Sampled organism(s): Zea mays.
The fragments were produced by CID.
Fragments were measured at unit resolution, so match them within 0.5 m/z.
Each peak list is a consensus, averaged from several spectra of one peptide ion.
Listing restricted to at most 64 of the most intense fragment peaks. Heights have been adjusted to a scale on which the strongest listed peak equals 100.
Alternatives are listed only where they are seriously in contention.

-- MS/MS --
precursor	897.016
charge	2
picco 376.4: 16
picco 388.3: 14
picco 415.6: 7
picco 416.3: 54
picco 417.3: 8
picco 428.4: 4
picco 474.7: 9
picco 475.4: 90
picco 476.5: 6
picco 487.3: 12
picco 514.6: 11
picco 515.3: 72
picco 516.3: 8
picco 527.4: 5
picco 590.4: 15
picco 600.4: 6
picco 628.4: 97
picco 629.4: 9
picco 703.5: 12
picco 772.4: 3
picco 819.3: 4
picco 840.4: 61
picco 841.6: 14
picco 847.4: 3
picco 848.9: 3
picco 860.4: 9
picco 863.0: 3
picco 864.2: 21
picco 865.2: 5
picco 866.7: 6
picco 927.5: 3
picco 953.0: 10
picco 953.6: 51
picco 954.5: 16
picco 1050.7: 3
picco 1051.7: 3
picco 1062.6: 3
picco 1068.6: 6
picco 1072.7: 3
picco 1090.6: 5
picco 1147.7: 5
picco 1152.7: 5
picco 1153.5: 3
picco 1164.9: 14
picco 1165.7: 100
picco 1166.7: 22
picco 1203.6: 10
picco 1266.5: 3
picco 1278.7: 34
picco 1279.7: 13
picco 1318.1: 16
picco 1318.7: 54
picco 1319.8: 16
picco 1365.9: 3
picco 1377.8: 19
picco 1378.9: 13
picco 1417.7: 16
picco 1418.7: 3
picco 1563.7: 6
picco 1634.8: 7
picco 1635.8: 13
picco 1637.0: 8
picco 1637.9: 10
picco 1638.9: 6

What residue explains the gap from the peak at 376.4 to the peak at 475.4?
Gap 99.0: valine (V), residue mass 99.1.

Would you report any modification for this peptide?
Yes, it bears a TMT 6/10/11-plex tag on the N-terminus and a TMT 6/10/11-plex tag on K11.

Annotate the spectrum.
376.4,y1
388.3,a1
416.3,b1
417.3,b1 iso1
475.4,y2
476.5,y2 iso1
487.3,a2
515.3,b2
516.3,b2 iso1
590.4,y3
600.4,a3
628.4,b3
629.4,b3 iso1
703.5,y4
840.4,b5
841.6,b5 iso1
927.5,b6
953.6,y6
954.5,y6 iso1
1050.7,y7-H2O
1051.7,y7-NH3
1062.6,a7
1068.6,y7
1072.7,b7-H2O
1090.6,b7
1147.7,y8-H2O
1165.7,y8
1166.7,y8 iso1
1203.6,b8
1278.7,y9
1279.7,y9 iso1
1318.7,b9
1319.8,b9 iso1
1377.8,y10
1378.9,y10 iso1
1417.7,b10
1418.7,b10 iso1

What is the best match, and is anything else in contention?
(tmt)-WVLPDSYLDVK(tmt)
Probability: 0.99

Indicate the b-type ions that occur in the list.
b1, b2, b3, b5, b6, b7, b8, b9 and b10.

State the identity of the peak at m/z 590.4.
The peak at m/z 590.4 is assigned to y3, which represents the last 3 residues (DVK), charge 1+.

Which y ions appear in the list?
y1, y2, y3, y4, y6, y7, y8, y9 and y10.